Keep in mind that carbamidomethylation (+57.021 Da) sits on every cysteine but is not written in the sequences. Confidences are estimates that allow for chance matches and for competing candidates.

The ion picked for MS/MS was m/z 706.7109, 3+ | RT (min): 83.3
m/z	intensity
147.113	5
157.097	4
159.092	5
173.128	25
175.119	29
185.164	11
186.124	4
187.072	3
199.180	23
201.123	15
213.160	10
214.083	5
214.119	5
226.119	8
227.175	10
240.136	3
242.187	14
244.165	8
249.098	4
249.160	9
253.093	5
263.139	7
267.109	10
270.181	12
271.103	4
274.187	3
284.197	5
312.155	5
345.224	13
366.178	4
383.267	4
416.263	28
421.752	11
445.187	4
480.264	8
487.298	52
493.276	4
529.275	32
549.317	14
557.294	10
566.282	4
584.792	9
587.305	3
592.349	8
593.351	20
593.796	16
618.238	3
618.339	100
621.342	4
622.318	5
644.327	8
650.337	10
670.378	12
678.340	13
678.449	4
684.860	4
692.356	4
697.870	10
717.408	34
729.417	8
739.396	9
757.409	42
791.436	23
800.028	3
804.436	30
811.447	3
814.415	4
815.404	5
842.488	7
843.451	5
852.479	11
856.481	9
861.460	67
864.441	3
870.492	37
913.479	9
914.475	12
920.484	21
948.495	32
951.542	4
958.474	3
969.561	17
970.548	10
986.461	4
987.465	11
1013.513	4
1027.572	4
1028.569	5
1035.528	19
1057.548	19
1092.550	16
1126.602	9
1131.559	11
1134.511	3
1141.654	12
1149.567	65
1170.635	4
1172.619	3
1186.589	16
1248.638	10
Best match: LSKEEGLLVGGSSGSVMAAAVR
Certainty: 99%
Chemical formula: C89H156N26O31S; Error: -2.0 ppm; Bonds covered: 18 of 21; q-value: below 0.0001; Species: Nematostella vectensis
Peak annotations:
618.339: y(6)
861.460: y(9)
1149.567: y(13)
487.298: y(5)
757.409: b(7)
870.492: b(8)
717.408: y(7)
948.495: y(10)
804.436: y(8)
175.119: y(1)
416.263: y(4)
173.128: a(2)
199.180: int LL-CO
1035.528: y(11)
969.561: b(9)
1092.550: y(12)
201.123: b(2)
345.224: y(3)
270.181: int LVG
185.164: int LV-CO
1131.559: y(13)-H2O
852.479: b(8)-H2O
227.175: int LL
213.160: int LV
1248.638: y(14)
739.396: b(7)-H2O
644.327: b(6)
729.417: a(7)
214.119: int VGG
843.451: y(9)-H2O
284.197: int GLL
692.356: b(15)-H2O++
157.097: int VG
1170.635: b(12)
566.282: y(13)-H2O++
383.267: int GLLV
951.542: b(9)-H2O
274.187: y(2)
187.072: int EG
587.305: b(5)

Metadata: Organism of origin: Nematostella vectensis. Protease for the digest: trypsin. The instrument in this experiment was Q Exactive; ions were fragmented by HCD.